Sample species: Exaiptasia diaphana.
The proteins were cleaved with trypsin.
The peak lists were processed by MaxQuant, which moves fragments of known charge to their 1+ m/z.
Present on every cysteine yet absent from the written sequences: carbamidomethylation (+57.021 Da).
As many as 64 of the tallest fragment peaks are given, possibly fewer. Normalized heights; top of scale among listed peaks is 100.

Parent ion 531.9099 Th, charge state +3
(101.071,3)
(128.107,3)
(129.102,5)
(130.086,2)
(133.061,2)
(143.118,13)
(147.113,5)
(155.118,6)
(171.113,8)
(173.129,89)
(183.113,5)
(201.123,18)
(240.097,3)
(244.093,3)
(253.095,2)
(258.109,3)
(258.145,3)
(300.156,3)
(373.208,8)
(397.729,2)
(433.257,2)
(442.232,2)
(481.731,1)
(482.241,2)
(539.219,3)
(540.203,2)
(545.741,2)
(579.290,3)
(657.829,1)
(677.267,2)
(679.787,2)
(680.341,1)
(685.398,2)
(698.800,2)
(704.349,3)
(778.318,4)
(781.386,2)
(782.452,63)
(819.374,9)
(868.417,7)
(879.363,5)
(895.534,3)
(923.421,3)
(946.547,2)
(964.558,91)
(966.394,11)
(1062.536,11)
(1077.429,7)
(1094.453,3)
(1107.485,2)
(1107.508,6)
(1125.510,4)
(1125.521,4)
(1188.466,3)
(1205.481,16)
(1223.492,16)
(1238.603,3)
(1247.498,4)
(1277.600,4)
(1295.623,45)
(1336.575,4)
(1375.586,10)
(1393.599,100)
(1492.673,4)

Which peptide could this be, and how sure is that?
TVGIEQSTTHS(ph)PEK, probability 99%

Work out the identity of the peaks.
y1 at 147.113, y3 at 373.208, y4 at 540.203, y5 at 677.267, y6 at 778.318, y7 at 879.363, y8 at 966.394, y9 at 1094.453, y10 at 1223.492, y11 at 1336.575, y12 at 1393.599, y13 at 1492.673, b2 at 201.123, b3 at 258.145, y1-H2O at 129.102, y1-NH3 at 130.086, y4-H3PO4 at 442.232, y5-H3PO4 at 579.290, y6-H3PO4 at 680.341, y7-H3PO4 at 781.386, y8-H3PO4 at 868.417, y9-NH3 at 1077.429, y9-NH3²⁺ at 539.219, y10-H3PO4 at 1125.521, y10-H2O at 1205.481, y11-H3PO4 at 1238.603, y12-H3PO4 at 1295.623, y12-H2O at 1375.586, b2-H2O at 183.113, a2 at 173.129, internal GI-CO at 143.118, internal GI at 171.113, internal EQ-H2O at 240.097, internal EQ at 258.109, internal GIE at 300.156, imm Q at 101.071

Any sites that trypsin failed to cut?
There are none.

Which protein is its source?
Macro domain-containing protein (A0A913XKB9), residues 315 to 328.

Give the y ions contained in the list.
y1, y3, y4, y5, y6, y7, y8, y9, y10, y11, y12 and y13.